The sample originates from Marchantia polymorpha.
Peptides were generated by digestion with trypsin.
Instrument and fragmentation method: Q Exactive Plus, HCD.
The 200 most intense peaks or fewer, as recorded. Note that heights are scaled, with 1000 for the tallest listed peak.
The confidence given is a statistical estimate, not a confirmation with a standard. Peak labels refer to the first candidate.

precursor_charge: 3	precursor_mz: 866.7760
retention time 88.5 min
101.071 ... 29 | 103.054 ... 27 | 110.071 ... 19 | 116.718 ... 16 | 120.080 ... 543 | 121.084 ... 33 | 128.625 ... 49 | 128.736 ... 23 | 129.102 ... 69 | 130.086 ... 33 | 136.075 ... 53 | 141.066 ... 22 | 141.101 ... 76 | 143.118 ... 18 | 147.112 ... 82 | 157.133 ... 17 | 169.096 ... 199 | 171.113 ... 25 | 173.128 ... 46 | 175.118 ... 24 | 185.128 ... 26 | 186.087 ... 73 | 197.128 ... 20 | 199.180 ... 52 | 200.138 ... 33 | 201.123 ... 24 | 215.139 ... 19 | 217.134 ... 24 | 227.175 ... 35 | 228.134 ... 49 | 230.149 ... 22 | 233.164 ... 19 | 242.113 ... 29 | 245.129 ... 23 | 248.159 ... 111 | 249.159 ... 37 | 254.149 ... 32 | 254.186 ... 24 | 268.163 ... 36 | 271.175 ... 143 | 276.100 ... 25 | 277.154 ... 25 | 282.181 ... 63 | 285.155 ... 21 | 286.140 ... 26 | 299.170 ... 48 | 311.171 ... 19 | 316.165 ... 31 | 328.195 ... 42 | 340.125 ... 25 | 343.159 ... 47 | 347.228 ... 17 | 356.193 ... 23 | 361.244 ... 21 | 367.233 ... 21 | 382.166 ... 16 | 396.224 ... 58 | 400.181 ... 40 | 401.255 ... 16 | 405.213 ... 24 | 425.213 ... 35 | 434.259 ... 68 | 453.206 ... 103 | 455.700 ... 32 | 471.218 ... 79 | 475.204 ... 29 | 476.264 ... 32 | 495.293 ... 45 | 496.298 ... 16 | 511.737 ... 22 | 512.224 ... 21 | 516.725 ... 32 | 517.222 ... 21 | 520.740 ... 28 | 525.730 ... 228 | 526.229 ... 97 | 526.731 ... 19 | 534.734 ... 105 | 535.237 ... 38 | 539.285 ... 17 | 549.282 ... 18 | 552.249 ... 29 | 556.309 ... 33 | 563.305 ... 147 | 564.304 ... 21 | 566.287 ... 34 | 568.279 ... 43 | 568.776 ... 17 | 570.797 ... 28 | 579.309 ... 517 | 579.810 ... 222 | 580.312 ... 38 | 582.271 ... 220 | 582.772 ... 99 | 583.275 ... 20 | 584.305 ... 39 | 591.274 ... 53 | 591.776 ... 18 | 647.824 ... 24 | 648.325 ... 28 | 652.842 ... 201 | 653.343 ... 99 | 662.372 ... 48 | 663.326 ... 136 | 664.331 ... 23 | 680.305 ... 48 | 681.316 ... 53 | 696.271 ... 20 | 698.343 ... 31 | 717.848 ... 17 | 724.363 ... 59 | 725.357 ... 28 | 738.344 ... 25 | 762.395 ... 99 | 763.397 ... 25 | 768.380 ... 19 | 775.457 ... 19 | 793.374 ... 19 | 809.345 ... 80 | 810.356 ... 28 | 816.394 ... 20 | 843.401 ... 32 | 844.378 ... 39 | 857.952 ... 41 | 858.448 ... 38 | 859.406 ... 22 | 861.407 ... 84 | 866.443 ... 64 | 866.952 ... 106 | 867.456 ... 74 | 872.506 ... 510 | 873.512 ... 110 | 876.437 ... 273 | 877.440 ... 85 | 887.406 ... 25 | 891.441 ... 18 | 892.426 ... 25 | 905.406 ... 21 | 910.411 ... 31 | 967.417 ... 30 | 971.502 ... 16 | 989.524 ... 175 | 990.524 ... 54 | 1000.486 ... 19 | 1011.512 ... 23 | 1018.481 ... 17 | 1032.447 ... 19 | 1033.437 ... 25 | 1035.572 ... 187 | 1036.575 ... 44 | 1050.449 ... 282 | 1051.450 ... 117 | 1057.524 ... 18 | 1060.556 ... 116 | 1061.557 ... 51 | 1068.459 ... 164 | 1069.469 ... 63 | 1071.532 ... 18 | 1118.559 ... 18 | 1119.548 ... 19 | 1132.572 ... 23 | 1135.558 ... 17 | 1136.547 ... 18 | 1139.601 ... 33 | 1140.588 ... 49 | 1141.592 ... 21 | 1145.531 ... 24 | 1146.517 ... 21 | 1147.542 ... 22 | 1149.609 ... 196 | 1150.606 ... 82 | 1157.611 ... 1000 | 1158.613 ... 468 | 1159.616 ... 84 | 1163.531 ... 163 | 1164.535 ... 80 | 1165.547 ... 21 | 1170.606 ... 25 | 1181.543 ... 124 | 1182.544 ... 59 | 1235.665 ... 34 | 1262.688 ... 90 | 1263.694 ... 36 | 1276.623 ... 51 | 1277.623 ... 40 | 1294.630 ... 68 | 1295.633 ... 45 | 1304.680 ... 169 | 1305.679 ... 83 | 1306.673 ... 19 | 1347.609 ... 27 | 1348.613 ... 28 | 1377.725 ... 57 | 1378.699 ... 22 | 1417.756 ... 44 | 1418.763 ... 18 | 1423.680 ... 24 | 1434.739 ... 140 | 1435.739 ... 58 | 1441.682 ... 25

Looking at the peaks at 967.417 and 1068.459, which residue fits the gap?
The two peaks differ by 101.042; this matches threonine (T), residue mass 101.048.

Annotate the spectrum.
[(101.071, "Q immonium"), (120.080, "F immonium"), (121.084, "F immonium 13C"), (129.102, "y1-H2O"), (130.086, "y1-NH3"), (136.075, "Y immonium"), (141.101, "int PA-CO"), (147.112, "y1"), (157.133, "int AI-CO"), (169.096, "int PA"), (173.128, "int VT-CO"), (185.128, "int AI"), (197.128, "int TL-H2O"), (199.180, "int LL-CO"), (200.138, "int IN-CO"), (201.123, "int VT"), (215.139, "int TL"), (217.134, "int FP-CO"), (227.175, "int LL"), (228.134, "int IN"), (230.149, "y2-H2O"), (245.129, "int FP"), (248.159, "y2"), (249.159, "a2"), (276.100, "int QM(ox)"), (277.154, "b2"), (282.181, "int PAI"), (316.165, "int FPA"), (347.228, "y3"), (396.224, "int PAIN"), (405.213, "b3"), (434.259, "y4"), (495.293, "int PAINV"), (496.298, "int PAINV 13C"), (549.282, "y5"), (552.249, "b4"), (570.797, "y11-NH3²⁺"), (579.309, "y11²⁺"), (579.810, "y11²⁺ 13C"), (580.312, "y11²⁺ 13C2"), (652.842, "y12²⁺"), (653.343, "y12²⁺ 13C"), (663.326, "y6"), (664.331, "y6 13C"), (680.305, "b5"), (762.395, "y7"), (763.397, "y7 13C"), (809.345, "b6"), (810.356, "b6 13C"), (859.406, "y8-NH3"), (876.437, "y8"), (877.440, "y8 13C"), (967.417, "b8"), (971.502, "y9-H2O"), (989.524, "y9"), (990.524, "y9 13C"), (1050.449, "b9-H2O"), (1051.450, "b9-H2O 13C"), (1060.556, "y10"), (1061.557, "y10 13C"), (1068.459, "b9"), (1069.469, "b9 13C"), (1139.601, "y11-H2O"), (1140.588, "y11-NH3"), (1141.592, "y11-NH3 13C"), (1157.611, "y11"), (1158.613, "y11 13C"), (1159.616, "y11 13C2"), (1163.531, "b10-H2O"), (1164.535, "b10-H2O 13C"), (1165.547, "b10-H2O 13C2"), (1181.543, "b10"), (1182.544, "b10 13C"), (1276.623, "b11-H2O"), (1277.623, "b11-H2O 13C"), (1294.630, "b11"), (1295.633, "b11 13C"), (1304.680, "y12"), (1305.679, "y12 13C"), (1306.673, "y12 13C2"), (1417.756, "y13"), (1418.763, "y13 13C"), (1423.680, "b12-H2O")]

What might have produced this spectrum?
LYQM(ox)QETGTLLFPAINVNDSVTK
ID confidence: 99%
Likely also present: AGGLGDLNYPLVSDLTK/2 at m/z 866.96, with b3 186.087, b4 299.170, b5 356.193, y3 361.244, b6 471.218, b7 584.305, y6 662.372, b8 698.343, y7 775.457, b9 861.407, y8 872.506, y9 1035.572, y10 1149.609, b12 1170.606, y11 1262.688, y12 1377.725, y13 1434.739